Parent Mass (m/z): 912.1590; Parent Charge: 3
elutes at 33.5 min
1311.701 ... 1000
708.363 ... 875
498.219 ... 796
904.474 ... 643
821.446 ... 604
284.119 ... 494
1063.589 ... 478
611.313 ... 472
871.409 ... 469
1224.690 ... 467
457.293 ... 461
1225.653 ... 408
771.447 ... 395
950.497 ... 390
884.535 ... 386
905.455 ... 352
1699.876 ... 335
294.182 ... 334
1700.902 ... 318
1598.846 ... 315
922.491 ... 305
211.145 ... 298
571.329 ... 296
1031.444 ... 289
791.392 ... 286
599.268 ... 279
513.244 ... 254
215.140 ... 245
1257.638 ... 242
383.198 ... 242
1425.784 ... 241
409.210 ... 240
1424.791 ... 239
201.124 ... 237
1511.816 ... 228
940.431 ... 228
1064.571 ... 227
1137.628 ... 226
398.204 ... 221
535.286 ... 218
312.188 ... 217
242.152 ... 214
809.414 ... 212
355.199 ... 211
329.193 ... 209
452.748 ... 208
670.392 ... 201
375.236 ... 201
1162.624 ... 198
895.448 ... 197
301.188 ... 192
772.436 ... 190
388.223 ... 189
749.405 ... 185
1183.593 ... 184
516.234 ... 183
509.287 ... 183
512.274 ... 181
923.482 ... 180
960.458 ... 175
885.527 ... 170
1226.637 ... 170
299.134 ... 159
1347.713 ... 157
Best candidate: IPADVDPLTITSSLSSD[Dehydrated]GVLTVNGPRK - 75% / IPADVDPLTITSSLSS[Dehydrated]DGVLTVNGPRK - 10%
The doubt is over which residue is modified.
Source protein: Alpha-crystallin B chain (Cryab, P23927)
Measured neutral mass: 2733.455 Da
Assignments under the best match:
| m/z | ion |
|---|---|
| 1311.70 | y13 |
| 708.36 | b7 |
| 498.22 | PADVD internal |
| 904.47 | b9-H2O |
| 821.45 | b8 |
| 611.31 | b6 |
| 1224.69 | y12 |
| 457.29 | y4 |
| 771.45 | y7 |
| 884.54 | y8 |
| 1699.88 | y17 |
| 1598.85 | y16 |
| 922.49 | b9 |
| 211.15 | b2 |
| 571.33 | y5 |
| 1425.78 | y14 iso1 |
| 1424.79 | y14 |
| 1511.82 | y15 |
| 1137.63 | y11 |
| 670.39 | y6 |

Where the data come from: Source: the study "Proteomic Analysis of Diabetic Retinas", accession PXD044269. Sample from Mus musculus. Experimental condition: strain: C57BL/6J; material: retina; extract: global proteome (no glycan enrichment). Digest: trypsin. Tandem mass spectra were obtained on LTQ Orbitrap Velos by means of HCD fragmentation.